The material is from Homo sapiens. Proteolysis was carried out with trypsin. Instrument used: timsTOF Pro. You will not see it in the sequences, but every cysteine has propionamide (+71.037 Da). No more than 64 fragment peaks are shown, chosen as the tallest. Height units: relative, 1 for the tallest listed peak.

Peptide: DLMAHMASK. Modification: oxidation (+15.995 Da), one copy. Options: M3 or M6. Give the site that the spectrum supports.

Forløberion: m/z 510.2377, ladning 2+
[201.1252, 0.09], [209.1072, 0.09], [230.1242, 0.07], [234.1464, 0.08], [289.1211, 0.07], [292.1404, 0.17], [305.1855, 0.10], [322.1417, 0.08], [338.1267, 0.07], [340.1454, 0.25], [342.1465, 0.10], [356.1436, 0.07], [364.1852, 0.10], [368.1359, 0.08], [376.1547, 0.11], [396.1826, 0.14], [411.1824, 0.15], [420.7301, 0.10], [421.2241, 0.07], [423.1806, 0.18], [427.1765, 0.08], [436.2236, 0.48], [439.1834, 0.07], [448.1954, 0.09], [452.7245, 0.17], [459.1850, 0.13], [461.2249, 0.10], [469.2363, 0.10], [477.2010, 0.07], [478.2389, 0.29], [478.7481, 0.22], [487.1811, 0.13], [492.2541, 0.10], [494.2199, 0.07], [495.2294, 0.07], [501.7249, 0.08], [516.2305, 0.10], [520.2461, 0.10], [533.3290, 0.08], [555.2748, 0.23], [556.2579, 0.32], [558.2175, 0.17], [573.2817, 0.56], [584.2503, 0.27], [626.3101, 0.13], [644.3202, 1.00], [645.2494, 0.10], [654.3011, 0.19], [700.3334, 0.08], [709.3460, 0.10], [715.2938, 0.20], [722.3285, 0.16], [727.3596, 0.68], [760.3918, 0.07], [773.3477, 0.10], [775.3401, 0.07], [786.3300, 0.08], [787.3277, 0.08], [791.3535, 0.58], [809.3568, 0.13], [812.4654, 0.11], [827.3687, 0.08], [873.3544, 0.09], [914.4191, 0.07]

Agreement with y4 at 436.2236, y5 at 573.2817 and y6 at 644.3202 is found for M3 but not for M6. Answer: M3 (DLM[Oxidation]AHMASK).

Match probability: 99%
What each peak is: a2 at 201.1252, y2 at 234.1464, y3 at 305.1855, AHM internal at 340.1454, y7-CH4SO^2+ at 364.1852, b3 at 376.1547, y7^2+ at 396.1826, AHMA internal at 411.1824, HMAS internal at 427.1765, y4 at 436.2236, y8^2+ at 452.7245, p-CH4SO^2+ at 478.2389, M[Oxidation]AHM internal at 487.1811, p-NH3^2+ at 501.7249, y5-H2O at 555.2748, y5-NH3 at 556.2579, y5 at 573.2817, b5 at 584.2503, y6-H2O at 626.3101, y6 at 644.3202, b6 at 715.2938, b7-CH4SO at 722.3285, y7-CH4SO at 727.3596, y7-H2O at 773.3477, b7 at 786.3300, y7 at 791.3535, b8 at 873.3544